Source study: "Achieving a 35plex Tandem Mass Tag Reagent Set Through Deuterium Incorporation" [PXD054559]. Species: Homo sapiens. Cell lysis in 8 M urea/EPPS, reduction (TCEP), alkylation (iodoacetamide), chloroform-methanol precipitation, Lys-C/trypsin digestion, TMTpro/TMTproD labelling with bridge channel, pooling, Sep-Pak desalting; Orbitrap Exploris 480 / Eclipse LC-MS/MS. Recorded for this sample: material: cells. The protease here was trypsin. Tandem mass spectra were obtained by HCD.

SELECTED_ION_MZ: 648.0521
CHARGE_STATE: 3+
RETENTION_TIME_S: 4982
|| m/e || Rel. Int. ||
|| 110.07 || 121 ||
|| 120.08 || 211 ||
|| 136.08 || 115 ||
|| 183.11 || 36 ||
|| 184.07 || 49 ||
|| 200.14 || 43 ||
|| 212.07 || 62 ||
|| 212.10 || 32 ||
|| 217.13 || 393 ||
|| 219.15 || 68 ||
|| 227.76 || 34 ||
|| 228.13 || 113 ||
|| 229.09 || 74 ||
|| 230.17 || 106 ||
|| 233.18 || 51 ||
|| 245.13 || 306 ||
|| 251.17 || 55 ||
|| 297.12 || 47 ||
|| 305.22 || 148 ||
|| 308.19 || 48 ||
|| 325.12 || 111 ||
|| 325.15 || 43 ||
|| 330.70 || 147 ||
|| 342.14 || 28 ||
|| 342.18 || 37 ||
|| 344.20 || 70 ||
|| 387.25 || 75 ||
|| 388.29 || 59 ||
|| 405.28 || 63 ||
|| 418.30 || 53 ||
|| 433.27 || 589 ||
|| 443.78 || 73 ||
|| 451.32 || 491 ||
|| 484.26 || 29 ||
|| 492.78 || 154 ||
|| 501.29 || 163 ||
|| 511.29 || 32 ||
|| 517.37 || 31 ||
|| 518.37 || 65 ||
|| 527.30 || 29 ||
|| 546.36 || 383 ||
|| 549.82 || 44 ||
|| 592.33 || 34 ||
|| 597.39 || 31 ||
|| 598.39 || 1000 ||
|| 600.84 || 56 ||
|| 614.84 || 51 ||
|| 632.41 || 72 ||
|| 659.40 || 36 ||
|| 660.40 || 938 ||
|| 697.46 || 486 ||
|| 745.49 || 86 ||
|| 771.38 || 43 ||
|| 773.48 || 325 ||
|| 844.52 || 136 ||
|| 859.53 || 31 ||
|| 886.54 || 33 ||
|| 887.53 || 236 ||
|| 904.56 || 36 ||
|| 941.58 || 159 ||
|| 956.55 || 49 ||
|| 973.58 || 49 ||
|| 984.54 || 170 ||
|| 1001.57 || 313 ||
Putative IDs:
1. (tmtpro)-QININNPFVFK(tmtpro), probability 99%
Mods: a TMTpro tag on the N-terminus and a TMTpro tag on K11
Theoretical neutral mass: 1941.1333 Da
Intensity explained: 76%
Bond coverage: 10 of 10
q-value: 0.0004
From protein: Cleavage and polyadenylation specificity factor subunit 3 (CPSF3, Q9UKF6)
Protein positions: 296-306
Order not shown by the fragments: none
Fragment ions: 120.08 is immonium F; 200.14 is internal IN-CO; 212.10 is internal NP; 217.13 is internal PF-CO; 228.13 is internal IN; 229.09 is internal NN; 245.13 is internal PF; 305.22 is tag ion; 342.18 is internal NIN; 344.20 is internal PFV; 405.28 is a1; 433.27 is b1; 451.32 is y1; 518.37 is a2; 546.36 is b2; 598.39 is y2; 632.41 is a3; 660.40 is b3; 697.46 is y3; 745.49 is a4; 773.48 is b4; 844.52 is y4; 859.53 is a5; 887.53 is b5; 941.58 is y5; 973.58 is a6; 984.54 is b6-NH3; 1001.57 is b6